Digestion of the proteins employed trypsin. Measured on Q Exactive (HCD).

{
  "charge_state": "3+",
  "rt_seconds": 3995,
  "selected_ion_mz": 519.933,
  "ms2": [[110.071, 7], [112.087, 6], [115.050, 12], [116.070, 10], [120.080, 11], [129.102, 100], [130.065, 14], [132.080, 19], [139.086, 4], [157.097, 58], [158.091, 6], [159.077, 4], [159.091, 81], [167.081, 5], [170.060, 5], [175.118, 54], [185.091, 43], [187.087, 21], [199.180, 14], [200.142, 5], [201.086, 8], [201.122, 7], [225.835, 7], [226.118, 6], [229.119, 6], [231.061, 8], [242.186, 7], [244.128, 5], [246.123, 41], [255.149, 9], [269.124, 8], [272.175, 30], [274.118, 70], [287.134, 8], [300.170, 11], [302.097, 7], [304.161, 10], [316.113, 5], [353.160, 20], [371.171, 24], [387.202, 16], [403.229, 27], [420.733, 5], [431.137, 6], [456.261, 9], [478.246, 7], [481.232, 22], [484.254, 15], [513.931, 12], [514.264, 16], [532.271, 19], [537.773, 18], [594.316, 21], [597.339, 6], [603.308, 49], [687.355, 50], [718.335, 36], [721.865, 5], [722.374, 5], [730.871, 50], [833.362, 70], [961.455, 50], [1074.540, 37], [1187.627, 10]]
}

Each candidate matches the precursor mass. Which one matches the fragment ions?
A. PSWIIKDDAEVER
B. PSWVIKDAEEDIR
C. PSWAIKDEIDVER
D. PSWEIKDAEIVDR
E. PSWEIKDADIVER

Selected: A, PSWIIKDDAEVER.

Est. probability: 99%
Assigned peaks:
112.087 imm R-NH3
157.097 a2
158.091 y1-NH3
159.091 imm W
167.081 b2-H2O
175.118 y1
185.091 b2
201.086 int(AE)
201.122 int(EV-CO)
229.119 int(EV)
231.061 int(DD)
242.186 int(IK)
244.128 int(KD)
246.123 int(SW-CO)
272.175 int(WI-CO)
274.118 int(SW)
287.134 y2-NH3
300.170 int(WI)
302.097 int(DDA)
304.161 y2
316.113 int(DAE)
353.160 b3-H2O
371.171 b3
387.202 int(SWI)
403.229 y3
420.733 b7++
431.137 int(DDAE)
456.261 a4
478.246 b8++
481.232 y8++
484.254 b4
513.931 parent-H2O+++
514.264 parent-NH3+++
532.271 y4
537.773 y9++
594.316 y10++
597.339 b5
603.308 y5
687.355 y11++
718.335 y6
721.865 y12-H2O++
730.871 y12++
833.362 y7
961.455 y8
1074.540 y9
1187.627 y10